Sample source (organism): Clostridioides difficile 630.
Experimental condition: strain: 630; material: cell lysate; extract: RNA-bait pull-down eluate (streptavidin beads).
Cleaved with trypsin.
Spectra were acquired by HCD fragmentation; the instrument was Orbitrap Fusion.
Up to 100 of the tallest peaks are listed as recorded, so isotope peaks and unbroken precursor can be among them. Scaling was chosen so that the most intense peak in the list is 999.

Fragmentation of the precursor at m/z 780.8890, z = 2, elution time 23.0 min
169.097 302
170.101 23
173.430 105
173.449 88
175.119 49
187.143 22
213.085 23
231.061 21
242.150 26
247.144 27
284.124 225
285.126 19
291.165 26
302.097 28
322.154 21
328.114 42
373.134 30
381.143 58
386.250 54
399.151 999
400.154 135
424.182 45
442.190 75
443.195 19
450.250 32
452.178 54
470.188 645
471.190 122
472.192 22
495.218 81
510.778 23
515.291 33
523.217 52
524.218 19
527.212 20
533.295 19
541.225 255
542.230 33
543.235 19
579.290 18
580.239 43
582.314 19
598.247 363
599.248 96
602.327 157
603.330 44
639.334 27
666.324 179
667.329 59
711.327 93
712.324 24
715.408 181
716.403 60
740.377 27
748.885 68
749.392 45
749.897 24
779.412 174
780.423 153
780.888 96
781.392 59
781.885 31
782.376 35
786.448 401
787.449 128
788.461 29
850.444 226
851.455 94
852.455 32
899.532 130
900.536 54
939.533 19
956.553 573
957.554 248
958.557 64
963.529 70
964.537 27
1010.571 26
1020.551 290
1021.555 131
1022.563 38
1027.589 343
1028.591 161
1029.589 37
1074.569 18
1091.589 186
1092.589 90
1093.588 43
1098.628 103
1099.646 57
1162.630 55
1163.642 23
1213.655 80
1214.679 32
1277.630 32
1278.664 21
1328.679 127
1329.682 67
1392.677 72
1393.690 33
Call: [Delta:H(2)C(2)]-AADDAAGLAISEKM[Oxidation]R
How sure: strong, 90%
PTMs: an acetaldehyde adduct on the N-terminus and oxidation on M14 | Error: +1.3 ppm | Share of listed intensity explained: 88% | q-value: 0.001 | Order not shown by the fragments: A1-A2, A9-I10
Peaks accounted for: 399.151 (b4), 470.188 (b5), 956.553 (y9-CH4SO), 786.448 (y7-CH4SO), 598.247 (b7), 1027.589 (y10-CH4SO), 169.097 (b2), 1020.551 (y9), 541.225 (b6), 957.554 (y9-CH4SO isotope), 850.444 (y7), 284.124 (b3), 1091.589 (y10), 715.408 (y6-CH4SO), 666.324 (y5), 1028.591 (y10-CH4SO isotope), 602.327 (y5-CH4SO), 400.154 (b4 isotope), 1021.555 (y9 isotope), 899.532 (y8-CH4SO), 787.449 (y7-CH4SO isotope), 1328.679 (y13-CH4SO), 471.190 (b5 isotope), 1098.628 (y11-CH4SO), 780.888 (p++), 599.248 (b7 isotope), 851.455 (y7 isotope), 711.327 (b8), 1092.589 (y10 isotope), 1213.655 (y12-CH4SO), 442.190 (a5), 1392.677 (y13), 963.529 (y8), 748.885 (p-CH4SO++), 1329.682 (y13-CH4SO isotope), 958.557 (y9-CH4SO 2nd isotope), 781.392 (p++ isotope), 667.329 (y5 isotope), 381.143 (b4-H2O), 1162.630 (y11), 900.536 (y8-CH4SO isotope), 452.178 (b5-H2O), 386.250 (y3-CH4SO), 523.217 (b6-H2O), 175.119 (y1), 749.392 (p-CH4SO++ isotope), 603.330 (y5-CH4SO isotope), 580.239 (b7-H2O), 1093.588 (y10 2nd isotope), 1022.563 (y9 2nd isotope), 1029.589 (y10-CH4SO 2nd isotope), 542.230 (b6 isotope), 1393.690 (y13 isotope), 515.291 (y4-CH4SO), 852.455 (y7 2nd isotope), 450.250 (y3), 373.134 (int ADDA), 302.097 (int ADD), 639.334 (y12++), 964.537 (y8 isotope), 242.150 (int AGL), 712.324 (b8 isotope), 749.897 (p-CH4SO++ 2nd isotope), 1163.642 (y11 isotope), 510.778 (y9++), 170.101 (b2 isotope), 472.192 (b5 2nd isotope), 231.061 (int DD), 322.154 (y2), 524.218 (b6-H2O isotope), 543.235 (b6 2nd isotope), 443.195 (a5 isotope), 285.126 (b3 isotope), 1074.569 (y10-NH3), 579.290 (y4)